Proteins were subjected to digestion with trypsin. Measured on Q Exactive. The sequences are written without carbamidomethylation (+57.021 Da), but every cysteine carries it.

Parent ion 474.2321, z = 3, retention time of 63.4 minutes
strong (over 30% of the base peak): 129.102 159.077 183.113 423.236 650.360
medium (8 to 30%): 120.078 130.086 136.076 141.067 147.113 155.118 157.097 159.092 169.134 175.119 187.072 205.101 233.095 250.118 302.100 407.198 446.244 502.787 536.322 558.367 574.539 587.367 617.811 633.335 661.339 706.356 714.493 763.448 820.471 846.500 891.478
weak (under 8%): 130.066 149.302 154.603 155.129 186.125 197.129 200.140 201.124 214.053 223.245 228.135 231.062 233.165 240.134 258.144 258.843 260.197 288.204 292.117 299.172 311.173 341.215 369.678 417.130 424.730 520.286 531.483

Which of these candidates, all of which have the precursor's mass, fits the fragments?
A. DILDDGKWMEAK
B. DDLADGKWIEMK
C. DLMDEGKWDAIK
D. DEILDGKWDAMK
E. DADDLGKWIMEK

The answer is DADDLGKWIMEK, option E.

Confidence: confident, 99%
Peaks accounted for: 147.11 (y1) | 407.20 (y3) | 520.29 (y4) | 706.36 (y5) | 891.48 (y7) | 446.24 (y7++) | 502.79 (y8++) | 617.81 (y10++) | 187.07 (b2) | 302.10 (b3) | 417.13 (b4) | 129.10 (y1-H2O) | 130.09 (y1-NH3) | 258.14 (y2-H2O) | 130.07 (y2-NH3++) | 159.08 (a2) | 159.09 (imm(W))